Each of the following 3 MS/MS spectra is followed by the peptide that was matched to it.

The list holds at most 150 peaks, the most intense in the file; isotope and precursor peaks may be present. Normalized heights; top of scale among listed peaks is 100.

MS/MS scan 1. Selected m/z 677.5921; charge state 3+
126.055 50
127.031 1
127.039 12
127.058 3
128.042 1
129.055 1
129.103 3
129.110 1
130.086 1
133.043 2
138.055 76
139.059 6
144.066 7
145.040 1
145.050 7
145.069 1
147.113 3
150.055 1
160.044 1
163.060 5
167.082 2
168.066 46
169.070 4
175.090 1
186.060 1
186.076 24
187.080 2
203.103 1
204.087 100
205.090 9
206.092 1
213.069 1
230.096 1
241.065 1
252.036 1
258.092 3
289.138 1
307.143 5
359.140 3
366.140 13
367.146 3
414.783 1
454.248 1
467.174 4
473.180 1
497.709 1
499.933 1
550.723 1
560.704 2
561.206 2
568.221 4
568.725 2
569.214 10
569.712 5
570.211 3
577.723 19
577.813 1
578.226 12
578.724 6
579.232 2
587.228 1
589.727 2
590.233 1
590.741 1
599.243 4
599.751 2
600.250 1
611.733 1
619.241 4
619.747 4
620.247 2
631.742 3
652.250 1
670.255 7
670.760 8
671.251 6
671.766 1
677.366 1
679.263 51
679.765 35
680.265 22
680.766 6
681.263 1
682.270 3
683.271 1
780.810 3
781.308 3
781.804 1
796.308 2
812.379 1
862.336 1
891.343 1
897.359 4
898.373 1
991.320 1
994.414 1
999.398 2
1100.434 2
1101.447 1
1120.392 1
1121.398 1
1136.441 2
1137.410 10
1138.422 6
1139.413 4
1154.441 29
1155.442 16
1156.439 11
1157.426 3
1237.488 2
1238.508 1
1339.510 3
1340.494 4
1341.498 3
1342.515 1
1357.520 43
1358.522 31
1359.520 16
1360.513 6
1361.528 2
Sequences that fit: {"C(cam)PTNNTC(cam)C(cam)K plus an N-glycan near 876 Da; its composition is open": "good, 90%"}
Peak identities: [(147.113, "y1"), (307.143, "y2"), (467.174, "y3"), (568.221, "y4"), (682.270, "y5"), (796.308, "y6"), (897.359, "y7"), (994.414, "y8"), (497.709, "y8^2"), (258.092, "b2"), (359.140, "b3"), (129.103, "y1-H2O"), (569.214, "b5-H2O"), (670.255, "b6-H2O"), (133.043, "a1"), (138.055, "HexNAc fragment"), (144.066, "HexNAc fragment"), (168.066, "HexNAc-2H2O"), (186.076, "HexNAc-H2O"), (204.087, "HexNAc"), (366.140, "HexHexNAc"), (577.723, "Y0^2"), (679.263, "Y1^2"), (780.810, "Y2^2"), (1154.441, "Y0"), (1357.520, "Y1"), (139.059, "HexNAc fragment isotope"), (145.069, "HexNAc fragment isotope"), (169.070, "HexNAc-2H2O isotope"), (187.080, "HexNAc-H2O isotope"), (205.090, "HexNAc isotope"), (206.092, "HexNAc 2nd isotope"), (367.146, "HexHexNAc isotope"), (578.226, "Y0^2 isotope"), (578.724, "Y0^2 2nd isotope"), (679.765, "Y1^2 isotope"), (680.265, "Y1^2 2nd isotope"), (680.766, "Y1^2 3rd isotope"), (683.271, "y5 isotope"), (781.308, "Y2^2 isotope"), (781.804, "Y2^2 2nd isotope"), (1155.442, "Y0 isotope"), (1156.439, "Y0 2nd isotope"), (1358.522, "Y1 isotope"), (1359.520, "Y1 2nd isotope"), (1360.513, "Y1 3rd isotope")]

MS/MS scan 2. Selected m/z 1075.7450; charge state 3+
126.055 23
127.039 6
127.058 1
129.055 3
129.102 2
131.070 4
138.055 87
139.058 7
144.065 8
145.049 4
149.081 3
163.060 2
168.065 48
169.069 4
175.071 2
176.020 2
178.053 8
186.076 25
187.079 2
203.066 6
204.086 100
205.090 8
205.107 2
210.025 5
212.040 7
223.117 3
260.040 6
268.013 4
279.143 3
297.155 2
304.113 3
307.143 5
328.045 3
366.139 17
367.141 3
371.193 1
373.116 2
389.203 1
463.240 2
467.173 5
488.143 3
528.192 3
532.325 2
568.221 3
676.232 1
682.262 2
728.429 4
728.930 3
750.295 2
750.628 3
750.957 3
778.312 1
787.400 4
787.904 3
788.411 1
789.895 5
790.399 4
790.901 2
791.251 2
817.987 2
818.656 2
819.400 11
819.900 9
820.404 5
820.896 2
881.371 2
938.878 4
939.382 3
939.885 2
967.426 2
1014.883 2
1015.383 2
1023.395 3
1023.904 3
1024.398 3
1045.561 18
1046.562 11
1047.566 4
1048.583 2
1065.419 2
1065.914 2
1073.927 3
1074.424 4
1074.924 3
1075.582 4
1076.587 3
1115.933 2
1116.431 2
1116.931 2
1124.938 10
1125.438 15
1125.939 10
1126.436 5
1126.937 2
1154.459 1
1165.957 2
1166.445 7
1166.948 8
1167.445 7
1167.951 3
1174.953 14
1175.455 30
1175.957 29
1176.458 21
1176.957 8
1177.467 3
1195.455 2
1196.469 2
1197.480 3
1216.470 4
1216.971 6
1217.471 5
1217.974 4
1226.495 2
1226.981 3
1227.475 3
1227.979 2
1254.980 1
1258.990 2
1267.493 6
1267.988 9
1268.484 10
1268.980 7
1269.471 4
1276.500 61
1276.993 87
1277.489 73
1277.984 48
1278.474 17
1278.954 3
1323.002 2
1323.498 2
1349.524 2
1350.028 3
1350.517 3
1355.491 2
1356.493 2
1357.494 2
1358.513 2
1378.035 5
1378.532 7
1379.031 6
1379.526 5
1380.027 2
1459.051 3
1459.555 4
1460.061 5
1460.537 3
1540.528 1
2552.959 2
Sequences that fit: {"SDTPC(cam)DDFTRC(cam)PTNNTC(cam)C(cam)K with an N-glycan of composition HexNAc2Hex2Fuc1 (+876.322 Da) (unlocalised)": "good, 90%"}
Peak identities: [(307.143, "y2"), (467.173, "y3"), (568.221, "y4"), (682.262, "y5"), (1023.395, "y16^2"), (1073.927, "y17^2"), (203.066, "b2"), (304.113, "b3"), (676.232, "b6"), (791.251, "b7"), (1195.455, "b10"), (1355.491, "b11"), (129.102, "y1-H2O"), (1014.883, "y16-NH3^2"), (175.071, "a2"), (138.055, "HexNAc fragment"), (144.065, "HexNAc fragment"), (168.065, "HexNAc-2H2O"), (186.076, "HexNAc-H2O"), (204.086, "HexNAc"), (366.139, "HexHexNAc"), (528.192, "Hex2HexNAc"), (1174.953, "Y0^2"), (1276.500, "Y1^2"), (1349.524, "Y1+Fuc^2"), (1378.035, "Y2^2"), (1459.051, "Y3^2"), (373.116, "internal PC(cam)D"), (488.143, "internal PC(cam)DD"), (139.058, "HexNAc fragment isotope"), (169.069, "HexNAc-2H2O isotope"), (187.079, "HexNAc-H2O isotope"), (205.090, "HexNAc isotope"), (367.141, "HexHexNAc isotope"), (1015.383, "y16-NH3^2 isotope"), (1023.904, "y16^2 isotope"), (1024.398, "y16^2 2nd isotope"), (1074.424, "y17^2 isotope"), (1074.924, "y17^2 2nd isotope"), (1175.455, "Y0^2 isotope"), (1175.957, "Y0^2 2nd isotope"), (1176.458, "Y0^2 3rd isotope"), (1276.993, "Y1^2 isotope"), (1277.489, "Y1^2 2nd isotope"), (1277.984, "Y1^2 3rd isotope"), (1350.028, "Y1+Fuc^2 isotope"), (1356.493, "b11 isotope"), (1357.494, "b11 2nd isotope"), (1378.532, "Y2^2 isotope"), (1379.031, "Y2^2 2nd isotope"), (1379.526, "Y2^2 3rd isotope"), (1459.555, "Y3^2 isotope"), (1460.061, "Y3^2 2nd isotope")]

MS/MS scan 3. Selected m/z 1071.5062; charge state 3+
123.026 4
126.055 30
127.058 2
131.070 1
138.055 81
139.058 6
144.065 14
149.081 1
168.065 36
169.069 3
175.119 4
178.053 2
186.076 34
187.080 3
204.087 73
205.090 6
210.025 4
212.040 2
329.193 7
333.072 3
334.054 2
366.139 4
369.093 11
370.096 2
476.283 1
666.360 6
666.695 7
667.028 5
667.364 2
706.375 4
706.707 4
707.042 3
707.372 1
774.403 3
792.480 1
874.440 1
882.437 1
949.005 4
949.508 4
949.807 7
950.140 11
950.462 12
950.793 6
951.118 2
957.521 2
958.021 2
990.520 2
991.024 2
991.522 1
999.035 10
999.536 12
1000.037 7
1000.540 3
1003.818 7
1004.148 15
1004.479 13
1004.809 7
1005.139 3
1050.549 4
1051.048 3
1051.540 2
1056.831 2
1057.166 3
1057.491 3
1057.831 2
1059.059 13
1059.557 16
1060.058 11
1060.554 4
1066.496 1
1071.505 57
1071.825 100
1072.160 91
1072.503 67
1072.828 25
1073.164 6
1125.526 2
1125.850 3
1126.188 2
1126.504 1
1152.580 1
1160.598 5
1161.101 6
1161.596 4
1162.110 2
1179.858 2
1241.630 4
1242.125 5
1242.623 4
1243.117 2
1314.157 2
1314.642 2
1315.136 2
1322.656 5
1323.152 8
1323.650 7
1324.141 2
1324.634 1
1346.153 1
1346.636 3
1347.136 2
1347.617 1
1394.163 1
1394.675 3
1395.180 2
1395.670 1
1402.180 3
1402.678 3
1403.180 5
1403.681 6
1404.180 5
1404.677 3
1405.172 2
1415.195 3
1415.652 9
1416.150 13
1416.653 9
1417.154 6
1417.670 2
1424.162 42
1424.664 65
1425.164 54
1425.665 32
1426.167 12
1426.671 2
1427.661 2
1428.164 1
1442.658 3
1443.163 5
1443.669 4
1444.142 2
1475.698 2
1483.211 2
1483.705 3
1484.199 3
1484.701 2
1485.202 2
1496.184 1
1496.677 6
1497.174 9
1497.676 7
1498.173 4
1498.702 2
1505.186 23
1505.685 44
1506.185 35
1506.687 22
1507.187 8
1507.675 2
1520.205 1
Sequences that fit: {"TARPPLREQQFN(HexNAc4Hex3)STIR": "good, 90%"}
Modifications: an N-glycan of composition HexNAc4Hex3 on N12
Peak identities: [(175.119, "y1"), (476.283, "y4"), (329.193, "b3"), (792.480, "b7"), (1160.598, "b10-NH3"), (138.055, "HexNAc fragment"), (144.065, "HexNAc fragment"), (168.065, "HexNAc-2H2O"), (186.076, "HexNAc-H2O"), (204.087, "HexNAc"), (366.139, "HexHexNAc"), (706.375, "Y1^3"), (957.521, "Y0^2"), (1059.059, "Y1^2"), (1241.630, "Y3^2"), (1322.656, "Y4^2"), (1071.505, "p^3"), (139.058, "HexNAc fragment isotope"), (169.069, "HexNAc-2H2O isotope"), (187.080, "HexNAc-H2O isotope"), (205.090, "HexNAc isotope"), (706.707, "Y1^3 isotope"), (707.042, "Y1^3 2nd isotope"), (707.372, "Y1^3 3rd isotope"), (958.021, "Y0^2 isotope"), (1059.557, "Y1^2 isotope"), (1060.058, "Y1^2 2nd isotope"), (1060.554, "Y1^2 3rd isotope"), (1161.596, "b10-NH3 isotope"), (1242.125, "Y3^2 isotope"), (1242.623, "Y3^2 2nd isotope"), (1243.117, "Y3^2 3rd isotope"), (1323.152, "Y4^2 isotope"), (1323.650, "Y4^2 2nd isotope"), (1324.141, "Y4^2 3rd isotope")]

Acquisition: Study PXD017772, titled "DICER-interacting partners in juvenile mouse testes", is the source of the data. Source species: Mus musculus. For digestion, trypsin was used. Spectra from Q Exactive HF-X, fragmentation method HCD.